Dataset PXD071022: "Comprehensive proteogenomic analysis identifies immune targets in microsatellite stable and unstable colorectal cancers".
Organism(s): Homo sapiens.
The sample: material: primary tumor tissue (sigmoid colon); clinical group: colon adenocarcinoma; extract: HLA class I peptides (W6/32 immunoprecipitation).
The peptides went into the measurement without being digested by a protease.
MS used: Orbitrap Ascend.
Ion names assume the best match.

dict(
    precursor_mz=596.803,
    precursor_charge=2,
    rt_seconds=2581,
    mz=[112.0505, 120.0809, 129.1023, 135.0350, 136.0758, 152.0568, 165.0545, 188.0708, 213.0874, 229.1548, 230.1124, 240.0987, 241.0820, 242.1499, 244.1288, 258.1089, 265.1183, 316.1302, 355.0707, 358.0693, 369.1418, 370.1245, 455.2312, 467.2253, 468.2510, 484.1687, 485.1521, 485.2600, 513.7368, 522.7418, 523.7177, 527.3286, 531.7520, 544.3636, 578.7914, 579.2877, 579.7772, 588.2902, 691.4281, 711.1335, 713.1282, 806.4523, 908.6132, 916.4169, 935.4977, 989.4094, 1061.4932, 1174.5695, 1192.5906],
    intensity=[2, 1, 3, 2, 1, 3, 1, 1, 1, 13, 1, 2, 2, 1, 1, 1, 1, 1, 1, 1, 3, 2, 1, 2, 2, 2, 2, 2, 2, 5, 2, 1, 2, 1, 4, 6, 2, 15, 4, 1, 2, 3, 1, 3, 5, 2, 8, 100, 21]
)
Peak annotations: 120.0809 -> immonium F | 230.1124 -> a2 | 240.0987 -> b2-H2O | 241.0820 -> b2-NH3 | 242.1499 -> y2-H2O | 258.1089 -> b2 | 369.1418 -> b3-H2O | 370.1245 -> b3-NH3 | 467.2253 -> b7++ | 468.2510 -> y7++ | 484.1687 -> b4-H2O | 485.1521 -> b4-NH3 | 522.7418 -> b8-NH3++ | 527.3286 -> y4-NH3 | 544.3636 -> y4 | 588.2902 -> precursor-NH3++ | 691.4281 -> y5 | 806.4523 -> y6 | 916.4169 -> b7-NH3 | 935.4977 -> y7 | 1061.4932 -> b8 | 1192.5906 -> precursor
Peptide call: QEEDFRKQL (firm, 99%)
Modified residues: none
Chemical formula: C51H81N15O18
Monoisotopic mass: 1191.5884 Da
Matched intensity: 36%
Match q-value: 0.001
From protein: Hyaluronan mediated motility receptor (HMMR, O75330)
Protein's organism: Homo sapiens
Residues the ladder does not order: Q1-E2, R6-K7